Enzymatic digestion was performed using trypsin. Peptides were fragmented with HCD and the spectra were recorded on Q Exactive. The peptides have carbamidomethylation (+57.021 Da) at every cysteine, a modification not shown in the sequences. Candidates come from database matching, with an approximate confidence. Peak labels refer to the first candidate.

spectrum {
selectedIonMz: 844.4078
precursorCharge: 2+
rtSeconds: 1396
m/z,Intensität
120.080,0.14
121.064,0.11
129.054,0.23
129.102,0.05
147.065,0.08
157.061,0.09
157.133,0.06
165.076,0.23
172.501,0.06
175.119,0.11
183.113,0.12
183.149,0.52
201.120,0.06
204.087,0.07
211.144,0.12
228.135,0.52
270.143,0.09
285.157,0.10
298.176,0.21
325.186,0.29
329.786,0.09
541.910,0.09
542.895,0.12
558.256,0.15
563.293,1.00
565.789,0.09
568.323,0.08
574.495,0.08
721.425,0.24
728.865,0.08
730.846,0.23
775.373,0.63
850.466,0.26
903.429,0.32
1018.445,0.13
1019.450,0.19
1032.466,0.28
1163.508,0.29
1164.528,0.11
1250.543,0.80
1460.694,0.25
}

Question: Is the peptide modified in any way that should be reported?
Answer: No, none to report.

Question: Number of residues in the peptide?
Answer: Residue count: 15.

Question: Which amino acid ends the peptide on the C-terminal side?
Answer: Arginine (R)

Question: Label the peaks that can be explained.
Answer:
m/z 175.119: y1 +R
m/z 563.293: y5
m/z 775.373: y7 +PD
m/z 903.429: y8 +Q
m/z 1032.466: y9 +E
m/z 1163.508: y10 +M
m/z 1250.543: y11 +S
m/z 1460.694: y13 +PI
m/z 730.846: y13^2
m/z 228.135: b2 +IN
m/z 325.186: b3 +P
m/z 1164.528: b11-H2O
m/z 183.149: int(PI-CO)
m/z 211.144: int(PI)
m/z 298.176: int(PIS)
m/z 558.256: int(PISME)
m/z 120.080: imm(F)

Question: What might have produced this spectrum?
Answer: INPISMEQPDGPSFR
Est. probability: 99%

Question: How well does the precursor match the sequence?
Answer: The m/z should be 844.4091 in theory, so the error is -1.5 ppm.

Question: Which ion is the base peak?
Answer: m/z 563.293 is identified as y5, representing the last 5 residues (GPSFR), charge 1+.